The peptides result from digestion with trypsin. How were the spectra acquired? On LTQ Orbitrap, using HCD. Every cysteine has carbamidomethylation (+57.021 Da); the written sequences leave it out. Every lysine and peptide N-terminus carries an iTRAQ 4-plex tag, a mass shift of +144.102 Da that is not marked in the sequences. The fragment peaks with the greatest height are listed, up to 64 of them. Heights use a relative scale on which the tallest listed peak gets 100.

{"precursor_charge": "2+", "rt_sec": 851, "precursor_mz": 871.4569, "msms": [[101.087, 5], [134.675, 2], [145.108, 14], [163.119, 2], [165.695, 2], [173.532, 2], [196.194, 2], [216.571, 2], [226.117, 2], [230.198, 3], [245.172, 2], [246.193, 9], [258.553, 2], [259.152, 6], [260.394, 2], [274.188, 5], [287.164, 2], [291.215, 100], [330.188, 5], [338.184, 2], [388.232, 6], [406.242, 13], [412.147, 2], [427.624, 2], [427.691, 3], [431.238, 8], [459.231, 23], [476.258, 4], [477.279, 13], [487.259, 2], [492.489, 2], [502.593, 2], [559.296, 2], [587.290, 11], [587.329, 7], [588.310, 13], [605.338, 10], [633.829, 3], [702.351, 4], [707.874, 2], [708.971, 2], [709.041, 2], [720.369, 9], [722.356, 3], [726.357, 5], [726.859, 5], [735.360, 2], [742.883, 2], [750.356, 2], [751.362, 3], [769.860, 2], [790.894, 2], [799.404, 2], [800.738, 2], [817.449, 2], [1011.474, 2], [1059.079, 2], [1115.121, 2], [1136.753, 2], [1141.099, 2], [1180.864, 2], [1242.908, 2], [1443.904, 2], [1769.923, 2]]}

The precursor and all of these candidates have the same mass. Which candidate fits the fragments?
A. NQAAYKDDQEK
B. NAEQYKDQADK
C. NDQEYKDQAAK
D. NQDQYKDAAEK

It's B: NAEQYKDQADK.

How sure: 99%
Labelled peaks: 145.11: whole tag; 259.15: b1; 274.19: y1-17; 291.22: y1; 330.19: b2; 388.23: y2-18; 406.24: y2; 431.24: a3; 459.23: b3; 477.28: y3; 559.30: a4; 587.29: b4; 587.33: y4-18; 588.31: y4-17; 605.34: y4; 633.83: y8-17^2; 702.35: y5-18; 720.37: y5; 722.36: a5; 726.36: b10^2; 726.86: b10^2 M+1; 750.36: b5